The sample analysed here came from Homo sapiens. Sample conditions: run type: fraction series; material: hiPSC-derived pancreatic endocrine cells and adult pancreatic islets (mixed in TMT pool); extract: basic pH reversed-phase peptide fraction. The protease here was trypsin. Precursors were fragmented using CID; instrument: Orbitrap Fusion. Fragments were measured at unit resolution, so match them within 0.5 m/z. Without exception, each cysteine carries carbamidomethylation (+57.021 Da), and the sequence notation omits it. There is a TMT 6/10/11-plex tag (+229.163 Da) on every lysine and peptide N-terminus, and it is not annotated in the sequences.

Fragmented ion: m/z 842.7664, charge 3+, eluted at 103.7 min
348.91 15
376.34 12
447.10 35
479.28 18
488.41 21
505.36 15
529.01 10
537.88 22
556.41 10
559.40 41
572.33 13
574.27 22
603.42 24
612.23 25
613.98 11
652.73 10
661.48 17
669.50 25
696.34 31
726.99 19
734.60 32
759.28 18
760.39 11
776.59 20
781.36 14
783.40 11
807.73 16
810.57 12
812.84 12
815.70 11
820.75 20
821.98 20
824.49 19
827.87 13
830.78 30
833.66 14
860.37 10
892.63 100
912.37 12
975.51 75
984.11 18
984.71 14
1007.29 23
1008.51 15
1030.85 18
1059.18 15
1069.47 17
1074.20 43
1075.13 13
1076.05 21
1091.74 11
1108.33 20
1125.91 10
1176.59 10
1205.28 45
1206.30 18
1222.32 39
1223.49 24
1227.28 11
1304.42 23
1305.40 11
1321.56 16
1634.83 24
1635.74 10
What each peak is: 559.40 y5 | 696.34 y6 +H | 892.63 y8 +PV | 447.10 y8++ | 1007.29 y9 +D | 1108.33 y10 +T | 1222.32 y11 +N | 612.23 y11++ | 1321.56 y12 +V | 661.48 y12++ | 726.99 y13++ +M | 776.59 y14++ +V | 833.66 y15++ +D | 556.41 y15+++ | 1091.74 y20++ | 574.27 b3 +DTQ | 759.28 b5 +GQ | 860.37 b6 +T | 1074.20 b8 +DV | 1205.28 b9 +M | 1304.42 b10 +V | 984.71 b16++ | 1069.47 b18++ +GL | 1125.91 b19++ +L | 1176.59 b20++ +T | 975.51 b7 or b16-H2O++ | 1075.13 b8 isotope | 1206.30 b9 isotope | 1223.49 y11 isotope | 1305.40 b10 isotope
Ranked matches: {"DTQGQTDVMVNTDPVHGLLTR": "high, 99%"}
Formula: C103[13C]4H177N30[15N]O37S
Monoisotopic mass: 2525.2747 Da
Error: +1.1 ppm
Share of listed intensity explained: 58%
Bonds covered: 16 of 20
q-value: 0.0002
Protein: KN motif and ankyrin repeat domain-containing protein 4 (KANK4, Q5T7N3)
Residues: 405-425
Species: Homo sapiens
Precursor neutral mass: 2525.277 Da